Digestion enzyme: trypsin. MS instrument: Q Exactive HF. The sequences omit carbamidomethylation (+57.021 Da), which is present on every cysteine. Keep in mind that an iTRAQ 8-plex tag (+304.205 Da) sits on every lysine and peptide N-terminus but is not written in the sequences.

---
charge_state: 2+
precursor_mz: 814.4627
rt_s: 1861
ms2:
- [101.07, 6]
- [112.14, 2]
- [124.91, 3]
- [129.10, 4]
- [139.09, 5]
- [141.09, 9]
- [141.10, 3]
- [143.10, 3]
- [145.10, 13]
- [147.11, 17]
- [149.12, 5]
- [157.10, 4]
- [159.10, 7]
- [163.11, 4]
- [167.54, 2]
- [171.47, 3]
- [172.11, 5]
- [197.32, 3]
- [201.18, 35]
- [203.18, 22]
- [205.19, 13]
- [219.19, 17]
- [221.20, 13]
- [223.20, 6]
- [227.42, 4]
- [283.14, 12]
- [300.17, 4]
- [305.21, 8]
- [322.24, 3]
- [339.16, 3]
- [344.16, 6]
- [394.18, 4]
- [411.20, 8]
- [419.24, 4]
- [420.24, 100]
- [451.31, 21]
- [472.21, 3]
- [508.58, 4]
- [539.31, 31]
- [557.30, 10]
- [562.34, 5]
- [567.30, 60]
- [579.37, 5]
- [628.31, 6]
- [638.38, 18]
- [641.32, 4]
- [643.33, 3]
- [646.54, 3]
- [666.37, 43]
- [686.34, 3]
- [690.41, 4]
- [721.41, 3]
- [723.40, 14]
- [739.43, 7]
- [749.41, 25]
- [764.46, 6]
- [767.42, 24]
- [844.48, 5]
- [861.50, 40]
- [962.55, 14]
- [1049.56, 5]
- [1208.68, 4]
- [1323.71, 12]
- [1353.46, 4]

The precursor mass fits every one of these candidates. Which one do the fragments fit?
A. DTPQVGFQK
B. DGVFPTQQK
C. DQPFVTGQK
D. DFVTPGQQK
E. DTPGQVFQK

Select D (DFVTPGQQK). b and y ions that find a matching peak: 5 for A, 6 for B, 5 for C, 11 for D and 5 for E.

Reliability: confident
Peaks accounted for: y1 451.31, y2 579.37, y4 764.46, y5 861.50, y6 962.55, y8 1208.68, b1 420.24, b2 567.30, b3 666.37, b4 767.42, b7 1049.56, y2-NH3 562.34, y3-NH3 690.41, y5-NH3 844.48, b4-H2O 749.41, a2 539.31, a3 638.38, a4 739.43, int. PGQ 283.14, int. PGQQ 411.20, imm(Q) 101.07, intact tag 305.21